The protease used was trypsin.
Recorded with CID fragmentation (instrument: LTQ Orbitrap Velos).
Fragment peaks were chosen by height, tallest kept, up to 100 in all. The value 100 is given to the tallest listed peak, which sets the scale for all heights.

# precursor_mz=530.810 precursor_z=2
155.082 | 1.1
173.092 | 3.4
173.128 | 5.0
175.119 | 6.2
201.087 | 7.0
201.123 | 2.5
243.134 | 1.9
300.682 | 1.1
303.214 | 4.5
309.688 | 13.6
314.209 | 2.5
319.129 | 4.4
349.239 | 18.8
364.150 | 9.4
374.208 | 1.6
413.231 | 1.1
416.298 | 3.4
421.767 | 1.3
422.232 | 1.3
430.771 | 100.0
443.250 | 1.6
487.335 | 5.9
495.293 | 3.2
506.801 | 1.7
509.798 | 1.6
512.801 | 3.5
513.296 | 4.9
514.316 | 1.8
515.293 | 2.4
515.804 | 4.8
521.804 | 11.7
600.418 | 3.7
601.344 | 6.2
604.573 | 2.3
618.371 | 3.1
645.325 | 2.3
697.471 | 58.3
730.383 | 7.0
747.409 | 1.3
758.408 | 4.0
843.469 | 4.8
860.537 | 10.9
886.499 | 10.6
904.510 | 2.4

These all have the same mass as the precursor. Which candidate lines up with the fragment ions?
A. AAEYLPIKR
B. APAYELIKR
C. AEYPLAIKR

Option: C; peptide: AEYPLAIKR.

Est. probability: 0.99
Annotation:
173.092: a2+
175.119: y1+
201.087: b2+
303.214: y2+
349.239: y6++
364.150: b3+
374.208: internal YPL
416.298: y3+
430.771: y7++
487.335: y4+
495.293: y8++
521.804: prec-H2O++
600.418: y5+
645.325: b6+
697.471: y6+
758.408: b7+
860.537: y7+
886.499: b8+